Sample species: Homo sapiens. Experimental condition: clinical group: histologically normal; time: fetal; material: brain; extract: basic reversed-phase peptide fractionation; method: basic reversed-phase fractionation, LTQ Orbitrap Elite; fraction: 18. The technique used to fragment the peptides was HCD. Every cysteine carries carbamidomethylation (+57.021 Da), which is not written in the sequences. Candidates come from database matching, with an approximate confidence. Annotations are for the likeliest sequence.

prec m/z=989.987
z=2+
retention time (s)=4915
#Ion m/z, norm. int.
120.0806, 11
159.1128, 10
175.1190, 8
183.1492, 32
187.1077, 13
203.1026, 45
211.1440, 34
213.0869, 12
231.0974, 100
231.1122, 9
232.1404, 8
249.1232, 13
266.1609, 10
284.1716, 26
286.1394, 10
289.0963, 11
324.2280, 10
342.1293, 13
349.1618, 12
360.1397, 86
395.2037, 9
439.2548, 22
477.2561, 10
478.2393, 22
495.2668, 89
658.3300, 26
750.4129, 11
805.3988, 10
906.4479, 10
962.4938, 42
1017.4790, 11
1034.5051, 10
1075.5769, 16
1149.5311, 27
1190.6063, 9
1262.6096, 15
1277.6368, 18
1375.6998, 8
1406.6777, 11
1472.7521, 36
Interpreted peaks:
  284.17 y2 +HK
  495.27 y4 +PN
  658.33 y5 +Y
  805.40 y6 +F
  906.45 y7 +T
  1034.51 y8 +Q
  1149.53 y9 +D
  1262.61 y10 +I
  1375.70 y11 +L
  1472.75 y12 +P
  231.10 b2 +TE
  360.14 b3 +E
  266.16 y2-H2O
  477.26 y4-H2O
  478.24 y4-NH3
  1017.48 y8-NH3
  213.09 b2-H2O
  342.13 b3-H2O
  203.10 a2
  183.15 internal-PL-CO
  211.14 internal-PL
  231.11 internal-TF-H2O
  249.12 internal-TF
  324.23 internal-PLI
  349.16 internal-PNH
  439.25 internal-PLID
  120.08 F immonium
Interpretation: TEEFPLIDQTFYPNHK (almost certain)
Modifications: none
Elemental formula: C92H131N21O28
From protein: Synapsin-1 (SYN1, P17600)
Location: 241-256
Measured neutral mass: 1977.959 Da
Probably mixed in: SVVCQESDLPDELLYGR [z=2] - y1 175.12, b2 187.11, y2 232.14, y3 395.20, y6 750.41, y8 962.49, y9 1075.58, y10 1190.61, y11 1277.64, y12 1406.68